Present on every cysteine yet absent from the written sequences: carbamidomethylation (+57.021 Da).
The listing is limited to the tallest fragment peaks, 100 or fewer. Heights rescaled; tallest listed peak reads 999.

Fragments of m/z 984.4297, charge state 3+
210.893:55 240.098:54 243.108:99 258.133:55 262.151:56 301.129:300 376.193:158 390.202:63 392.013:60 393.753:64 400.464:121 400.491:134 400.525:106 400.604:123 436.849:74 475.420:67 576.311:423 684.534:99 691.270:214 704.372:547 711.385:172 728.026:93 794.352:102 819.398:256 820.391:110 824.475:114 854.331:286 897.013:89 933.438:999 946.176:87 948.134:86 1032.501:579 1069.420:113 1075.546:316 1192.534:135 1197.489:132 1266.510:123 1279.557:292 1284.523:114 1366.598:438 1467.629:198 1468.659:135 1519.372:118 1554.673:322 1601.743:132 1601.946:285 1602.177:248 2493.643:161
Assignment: YHSSTDYTNQSLSTSSCVNDQSINSR, probability 0.99
Error: +1.3 ppm
Explained intensity: 64%
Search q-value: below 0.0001
Observed mass: 2950.267 Da
Order not fixed by the main ion series: Y1-H2, S3-D6, T8-N9, S22-I23, S25-R26
Labelled peaks: NQ internal (243.108), y2 (262.151), b2 (301.129), y3 (376.193), y5 (576.311), b6 (691.270), y6 (704.372), y7 (819.398), b7 (854.331), y8 (933.438), y9 (1032.501), b9 (1069.420), y10 (1192.534), b10 (1197.489), b11-H2O (1266.510), y11 (1279.557), b11 (1284.523), y12 (1366.598), y13 (1467.629), y14 (1554.673)

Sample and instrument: Organism: Schistosoma mansoni. Conditions of this sample: material: esophageal fragment; time: adult, 45 days after mouse infection. Proteins were proteolysed with trypsin.